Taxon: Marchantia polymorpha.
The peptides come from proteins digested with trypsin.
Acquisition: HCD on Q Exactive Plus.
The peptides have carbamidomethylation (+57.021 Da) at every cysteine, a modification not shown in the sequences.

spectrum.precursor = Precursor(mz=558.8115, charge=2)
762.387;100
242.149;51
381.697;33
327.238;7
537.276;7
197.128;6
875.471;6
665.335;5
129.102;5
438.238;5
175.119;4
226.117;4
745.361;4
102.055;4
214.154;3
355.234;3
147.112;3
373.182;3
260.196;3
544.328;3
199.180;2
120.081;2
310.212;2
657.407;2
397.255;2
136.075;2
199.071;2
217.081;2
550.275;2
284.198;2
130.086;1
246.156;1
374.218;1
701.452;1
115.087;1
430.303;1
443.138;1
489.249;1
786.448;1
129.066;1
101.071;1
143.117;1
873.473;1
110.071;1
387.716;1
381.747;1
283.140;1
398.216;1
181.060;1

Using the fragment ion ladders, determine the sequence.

The precursor sits at m/z 558.8115 with charge 2+, so the neutral mass is 1115.608 Da.

The y-ion series, read from the C-terminus, with a start of 19.018 (water plus a proton):
y1 175.119: +156.101 = R
y2 246.156: +71.037 = A
y3 374.218: +128.062 = Q
y4 537.276: +163.058 = Y
y5 665.335: +128.059 = Q
y6 762.387: +97.052 = P
y7 875.471: +113.084 = L/I
Last y ion to whole peptide (MH+): 241.14 = a gap (could be L/I + Q, in either order)

b ions: N-terminus first, starting mass one proton (1.007):
b? 129.066: +128.059 = a gap (could be Q, or A + G, in either order)
b? 242.149: +113.083 = L/I
b? 355.234: +113.085 = L/I

These singly charged ions give only part of the sequence: <128.059>LLPQYQAR. L = Leu or Ile.

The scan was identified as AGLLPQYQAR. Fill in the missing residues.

AG weighs 128.059, for the gap of 128.059.
Its calculated mass is 1115.609 Da, and the precursor gives 1115.608.

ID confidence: 0.99
Interpreted peaks:
ion	m/z
a2	101.071
b2	129.066
imm(Y)	136.075
y1	175.119
a3	214.154
int(PQ)	226.117
b3	242.149
y2	246.156
int(GLL)	284.198
a4	327.238
b4	355.234
y6-NH3++	373.182
y3	374.218
y6++	381.697
y7++	438.238
y4	537.276
y5	665.335
y6-NH3	745.361
y6	762.387
y7	875.471